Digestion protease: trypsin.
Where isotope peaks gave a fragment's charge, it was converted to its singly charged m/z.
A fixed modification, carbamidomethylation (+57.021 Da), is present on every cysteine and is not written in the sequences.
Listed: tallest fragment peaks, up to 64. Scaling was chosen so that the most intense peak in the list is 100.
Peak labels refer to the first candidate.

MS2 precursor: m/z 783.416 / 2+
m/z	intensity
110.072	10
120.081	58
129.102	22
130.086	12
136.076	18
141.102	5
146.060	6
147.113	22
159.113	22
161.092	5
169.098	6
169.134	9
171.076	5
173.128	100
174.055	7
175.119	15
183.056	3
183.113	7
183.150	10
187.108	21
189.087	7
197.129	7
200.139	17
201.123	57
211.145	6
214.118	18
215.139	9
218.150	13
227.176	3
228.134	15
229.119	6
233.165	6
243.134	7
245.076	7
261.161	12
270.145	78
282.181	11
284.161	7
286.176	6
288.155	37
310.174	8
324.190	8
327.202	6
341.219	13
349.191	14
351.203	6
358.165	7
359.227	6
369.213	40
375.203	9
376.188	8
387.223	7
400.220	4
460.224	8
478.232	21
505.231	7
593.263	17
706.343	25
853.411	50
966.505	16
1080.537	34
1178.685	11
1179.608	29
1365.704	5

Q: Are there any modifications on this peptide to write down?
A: Negative.

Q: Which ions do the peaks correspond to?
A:
147.113 y1
218.150 y2
349.191 y3
478.232 y4
593.263 y5
706.343 y6
853.411 y7
1080.537 y9
1179.608 y10
1365.704 y12
201.123 b2
288.155 b3
387.223 b4
129.102 y1-H2O
130.086 y1-NH3
200.139 y2-H2O
460.224 y4-H2O
183.113 b2-H2O
270.145 b3-H2O
369.213 b4-H2O
173.128 a2
359.227 a4
159.113 int(SV-CO)
169.098 int(SV-H2O)
187.108 int(SV)
214.118 int(VN)
228.134 int(NI)
229.119 int(LD)
233.165 int(IF-CO)
245.076 int(DE)
261.161 int(IF)
286.176 int(SVV)
327.202 int(VNI)
375.203 int(NIF)
376.188 int(FLD)
400.220 int(SVVN)
505.231 int(FLDE)
120.081 immonium F

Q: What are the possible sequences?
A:
* SLSVVNIFLDEMAK (confidence 99%)

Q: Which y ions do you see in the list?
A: y1, y2, y3, y4, y5, y6, y7, y9, y10 and y12.

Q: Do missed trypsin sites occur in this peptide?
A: Missed cleavages: none.

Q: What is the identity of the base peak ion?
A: m/z 173.128 is identified as a2, representing the first 2 residues (SL), charge 1+, minus CO.

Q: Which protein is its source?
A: SFRICE_008954 (SFRICE_008954, A0A2H1VZQ4, Spodoptera frugiperda), residues 599 to 612; it is shared, with other genes numbering 2.